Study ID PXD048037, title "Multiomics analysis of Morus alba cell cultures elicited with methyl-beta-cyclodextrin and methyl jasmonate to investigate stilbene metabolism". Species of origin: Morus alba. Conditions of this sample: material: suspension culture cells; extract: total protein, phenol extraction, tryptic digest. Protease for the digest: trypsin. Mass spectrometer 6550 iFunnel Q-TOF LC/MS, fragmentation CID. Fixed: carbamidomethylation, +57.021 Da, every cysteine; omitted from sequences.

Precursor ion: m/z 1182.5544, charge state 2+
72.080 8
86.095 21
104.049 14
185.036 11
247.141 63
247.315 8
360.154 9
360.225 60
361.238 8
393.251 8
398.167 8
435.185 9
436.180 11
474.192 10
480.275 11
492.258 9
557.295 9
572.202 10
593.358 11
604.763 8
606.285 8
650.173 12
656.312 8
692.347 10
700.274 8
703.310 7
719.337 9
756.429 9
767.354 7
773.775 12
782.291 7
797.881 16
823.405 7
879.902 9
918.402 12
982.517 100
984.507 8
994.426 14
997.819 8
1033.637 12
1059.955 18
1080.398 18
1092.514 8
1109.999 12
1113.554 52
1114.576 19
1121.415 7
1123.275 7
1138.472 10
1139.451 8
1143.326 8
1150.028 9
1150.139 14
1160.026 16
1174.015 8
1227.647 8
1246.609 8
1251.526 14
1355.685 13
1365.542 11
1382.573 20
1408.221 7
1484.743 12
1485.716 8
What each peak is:
y3 393.251
y4 480.275
y5 593.358
y6 756.429
y8 982.517
y9 1113.554
y9++ 557.295
y11 1355.685
y12 1484.743
y14++ 879.902
b2 247.141
b3 360.225
b5 606.285
b9 1138.472
b10 1251.526
b11 1382.573
y16-NH3++ 994.426
b6-NH3 703.310
b9-NH3 1121.415
b11-NH3 1365.542
prec-NH3++ 1174.015
int. IMD 360.154
immonium V 72.080
immonium L/I 86.095
immonium M 104.049
First choice: VFIMDNCEELMPEYLSFVK [near certain, 99%]
PTMs: only the fixed ones; Elemental formula: C107H162N22O32S3; Theoretical neutral mass: 2363.0888 Da; Intensity explained: 56%; Bond coverage: 12 of 18; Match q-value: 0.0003; Protein match: Heat shock cognate protein 80 (L484_020213, W9RXY8); Residues: 339-357; Precursor neutral mass: 2363.094 Da; Stretches of unproven order: V1-F2, M4-D5, N6-C7, P12-E13, F17-K19